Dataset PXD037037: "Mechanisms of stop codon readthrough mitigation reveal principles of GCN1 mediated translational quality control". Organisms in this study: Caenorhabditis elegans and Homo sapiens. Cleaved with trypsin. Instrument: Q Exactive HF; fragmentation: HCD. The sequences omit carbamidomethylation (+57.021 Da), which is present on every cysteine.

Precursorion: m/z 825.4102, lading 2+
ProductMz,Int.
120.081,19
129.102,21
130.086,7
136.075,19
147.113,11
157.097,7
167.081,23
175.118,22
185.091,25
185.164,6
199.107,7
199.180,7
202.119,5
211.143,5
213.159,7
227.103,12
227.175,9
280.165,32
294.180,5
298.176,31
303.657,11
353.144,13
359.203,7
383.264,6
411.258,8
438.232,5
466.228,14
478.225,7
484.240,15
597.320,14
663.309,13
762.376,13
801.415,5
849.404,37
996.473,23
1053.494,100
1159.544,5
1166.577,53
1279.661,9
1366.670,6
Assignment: ADPSLLGFSVNASSER
Posterior probability: 99%
Mods: none | Error: +0.1 ppm | Explained intensity: 77% | Bonds covered: 9 of 15 | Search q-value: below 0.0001 | From protein: GRB10-interacting GYF protein 2 (GIGYF2, Q6Y7W6)
What each peak is:
- immonium F, 120.081
- PS-CO internal, 157.097
- PS-H2O internal, 167.081
- y1, 175.118
- PS internal, 185.091
- LL-CO internal, 199.180
- LL internal, 227.175
- PSL-H2O internal, 280.165
- PSL internal, 298.176
- b4-H2O, 353.144
- PSLL internal, 411.258
- b5-H2O, 466.228
- y4, 478.225
- b5, 484.240
- b6, 597.320
- y6, 663.309
- y7, 762.376
- b8, 801.415
- y8, 849.404
- y9, 996.473
- y10, 1053.494
- y11, 1166.577
- y12, 1279.661